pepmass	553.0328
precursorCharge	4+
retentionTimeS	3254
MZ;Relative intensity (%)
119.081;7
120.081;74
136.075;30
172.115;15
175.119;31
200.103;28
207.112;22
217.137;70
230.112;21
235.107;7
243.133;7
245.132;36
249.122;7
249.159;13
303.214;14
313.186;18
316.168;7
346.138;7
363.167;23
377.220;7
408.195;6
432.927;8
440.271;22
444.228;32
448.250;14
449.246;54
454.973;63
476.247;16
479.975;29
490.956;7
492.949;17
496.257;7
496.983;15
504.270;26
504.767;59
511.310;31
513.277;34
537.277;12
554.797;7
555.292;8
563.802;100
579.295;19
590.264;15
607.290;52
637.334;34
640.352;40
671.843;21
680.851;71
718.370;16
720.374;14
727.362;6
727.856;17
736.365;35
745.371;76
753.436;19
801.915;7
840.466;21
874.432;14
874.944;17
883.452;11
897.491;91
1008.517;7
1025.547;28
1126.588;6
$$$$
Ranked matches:
1. MLAQYIESFTQGSIEAHKR: near certain, 99%
Modified residues: none
Matched intensity: 82%
Source protein: Dipeptidyl peptidase 3 (DPP3, Q9NY33)
Residues: 277-295
Taxon: Homo sapiens
Observed mass: 2208.102 Da
Stretches of unproven order: M1-L2
Assigned peaks: y10^2 = 563.802, y8 = 897.491, y13^2 = 745.371, Imm-F = 120.081, y12^2 = 680.851, a2 = 217.137, y9-NH3^2 = 504.767, y8^2 = 449.246, b5 = 607.290, y5 = 640.352, b2 = 245.132, y13-H2O^2 = 736.365, y11^2 = 637.334, y9^2 = 513.277, b4 = 444.228, y1 = 175.119, y4 = 511.310, Imm-Y = 136.075, y9 = 1025.547, AQ internal = 200.103, y9-H2O^2 = 504.270, AQY internal = 363.167, y3 = 440.271, SF-CO internal = 207.112, TQ internal = 230.112, y7 = 840.466, y12-H2O^2 = 671.843, a5 = 579.295, y6 = 753.436, LAQ internal = 313.186, LAQY internal = 476.247, b5-NH3 = 590.264, y2 = 303.214, b6 = 720.374, y15^2 = 883.452, y10-NH3^2 = 555.292, y10-H2O^2 = 554.797, SF internal = 235.107, IE internal = 243.133, y9-NH3 = 1008.517, y14^2 = 801.915, b3 = 316.168, y6^2 = 377.220, FT internal = 249.122, y10 = 1126.588

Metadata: Derived from Homo sapiens. Fragmentation used: HCD.